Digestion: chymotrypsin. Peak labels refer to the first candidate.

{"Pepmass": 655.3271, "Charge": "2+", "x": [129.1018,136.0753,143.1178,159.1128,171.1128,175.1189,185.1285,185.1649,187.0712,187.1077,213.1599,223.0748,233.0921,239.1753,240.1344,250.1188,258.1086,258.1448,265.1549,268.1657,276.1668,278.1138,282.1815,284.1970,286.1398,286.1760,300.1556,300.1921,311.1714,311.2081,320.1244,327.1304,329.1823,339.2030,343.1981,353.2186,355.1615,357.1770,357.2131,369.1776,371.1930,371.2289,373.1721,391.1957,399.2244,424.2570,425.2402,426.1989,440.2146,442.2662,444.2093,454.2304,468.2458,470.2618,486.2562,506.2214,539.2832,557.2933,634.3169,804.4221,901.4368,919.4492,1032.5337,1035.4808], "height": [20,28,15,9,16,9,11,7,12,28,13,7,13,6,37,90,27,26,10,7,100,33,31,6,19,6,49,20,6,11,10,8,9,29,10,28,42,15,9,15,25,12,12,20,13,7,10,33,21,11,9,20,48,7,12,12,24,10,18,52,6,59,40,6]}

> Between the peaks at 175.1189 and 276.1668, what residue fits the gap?
A residue mass of 101.0477, that of threonine (T), matches the observed gap of 101.0479.

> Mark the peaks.
136.0753 is Imm-Y, 175.1189 is y1, 250.1188 is a2, 276.1668 is y2, 278.1138 is b2, 286.1398 is internal IDG, 357.2131 is internal LKD, 391.1957 is b3, 399.2244 is internal IDGL, 506.2214 is b4, 634.3169 is y5, 804.4221 is b7, 901.4368 is b8-H2O, 919.4492 is b8, 1032.5337 is y9

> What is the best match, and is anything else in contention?
NYIDGLKDDTR
Match confidence: 90%